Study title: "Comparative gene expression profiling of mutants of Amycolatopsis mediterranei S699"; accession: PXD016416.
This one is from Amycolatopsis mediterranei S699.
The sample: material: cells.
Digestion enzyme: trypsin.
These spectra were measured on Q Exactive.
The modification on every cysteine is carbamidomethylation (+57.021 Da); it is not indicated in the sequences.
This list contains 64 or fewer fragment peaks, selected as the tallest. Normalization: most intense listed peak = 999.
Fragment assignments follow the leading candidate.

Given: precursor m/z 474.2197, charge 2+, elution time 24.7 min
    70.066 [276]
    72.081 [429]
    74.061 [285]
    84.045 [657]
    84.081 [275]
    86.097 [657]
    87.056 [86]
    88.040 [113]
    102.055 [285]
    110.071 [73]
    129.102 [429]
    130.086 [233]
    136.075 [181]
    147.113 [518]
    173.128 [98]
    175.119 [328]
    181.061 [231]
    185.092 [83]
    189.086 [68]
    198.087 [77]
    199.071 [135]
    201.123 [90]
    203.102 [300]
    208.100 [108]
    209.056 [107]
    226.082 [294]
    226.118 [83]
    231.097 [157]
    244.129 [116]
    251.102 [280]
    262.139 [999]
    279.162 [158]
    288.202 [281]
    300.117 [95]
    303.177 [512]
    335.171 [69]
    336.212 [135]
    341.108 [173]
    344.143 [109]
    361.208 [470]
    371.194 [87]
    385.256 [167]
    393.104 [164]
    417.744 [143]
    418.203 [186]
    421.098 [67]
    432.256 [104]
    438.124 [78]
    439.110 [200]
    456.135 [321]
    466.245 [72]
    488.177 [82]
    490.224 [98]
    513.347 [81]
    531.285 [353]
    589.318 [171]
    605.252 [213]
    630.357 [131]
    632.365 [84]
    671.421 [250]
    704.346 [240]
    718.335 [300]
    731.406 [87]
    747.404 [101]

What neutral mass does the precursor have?
946.425 Da, which is the difference m/z − 1.00728 multiplied by 2.

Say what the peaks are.
147.113 = y1, 262.139 = y2, 361.208 = y3, 589.318 = y5, 704.346 = y6, 129.102 = y1-H2O, 130.086 = y1-NH3, 244.129 = y2-H2O, 226.082 = b2-H2O, 341.108 = b3-H2O, 456.135 = b4-H2O, 102.055 = a1, 344.143 = internal DDL, 72.081 = immonium V, 84.045 = immonium E-H2O, 84.081 = immonium K-NH3, 86.097 = immonium L/I, 87.056 = immonium N, 88.040 = immonium D

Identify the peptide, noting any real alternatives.
ENDDLVDK
Probability: 0.99

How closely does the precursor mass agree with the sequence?
+0.5 ppm, based on a calculated m/z of 474.2195.

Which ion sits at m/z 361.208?
m/z 361.208, ion y3, the last 3 residues (VDK), charge 1+.

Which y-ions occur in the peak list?
y1, y2, y3, y5 and y6.